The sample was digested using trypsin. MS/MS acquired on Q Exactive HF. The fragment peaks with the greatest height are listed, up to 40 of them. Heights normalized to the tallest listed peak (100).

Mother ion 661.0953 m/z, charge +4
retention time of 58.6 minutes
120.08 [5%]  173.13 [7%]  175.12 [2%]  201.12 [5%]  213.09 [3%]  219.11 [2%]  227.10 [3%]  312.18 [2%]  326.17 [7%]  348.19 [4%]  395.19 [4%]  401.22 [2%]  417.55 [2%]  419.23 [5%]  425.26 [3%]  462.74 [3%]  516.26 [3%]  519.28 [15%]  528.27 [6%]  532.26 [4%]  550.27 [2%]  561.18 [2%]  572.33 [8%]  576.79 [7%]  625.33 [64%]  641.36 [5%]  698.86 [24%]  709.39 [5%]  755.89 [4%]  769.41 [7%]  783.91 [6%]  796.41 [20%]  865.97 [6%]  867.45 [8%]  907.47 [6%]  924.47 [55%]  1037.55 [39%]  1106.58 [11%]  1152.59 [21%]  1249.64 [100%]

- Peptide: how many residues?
  Residue count: 24.

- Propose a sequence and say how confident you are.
  TVFAMPEVSIGLFPDIGASHFLHR
Confidence: secure
Alternatives: n/a

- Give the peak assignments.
  175.12 -> y1, 312.18 -> y2, 425.26 -> y3, 572.33 -> y4, 709.39 -> y5, 796.41 -> y6, 867.45 -> y7, 924.47 -> y8, 462.74 -> y8 2+, 1037.55 -> y9, 519.28 -> y9 2+, 1152.59 -> y10, 576.79 -> y10 2+, 1249.64 -> y11, 625.33 -> y11 2+, 698.86 -> y12 2+, 783.91 -> y14 2+, 201.12 -> b2, 348.19 -> b3, 419.23 -> b4, 550.27 -> b5, 907.47 -> y8-NH3, 401.22 -> b4-H2O, 532.26 -> b5-H2O, 173.13 -> a2, 213.09 -> int(PD), 219.11 -> int(FA), 227.10 -> int(PE), 326.17 -> int(PEV), 120.08 -> imm F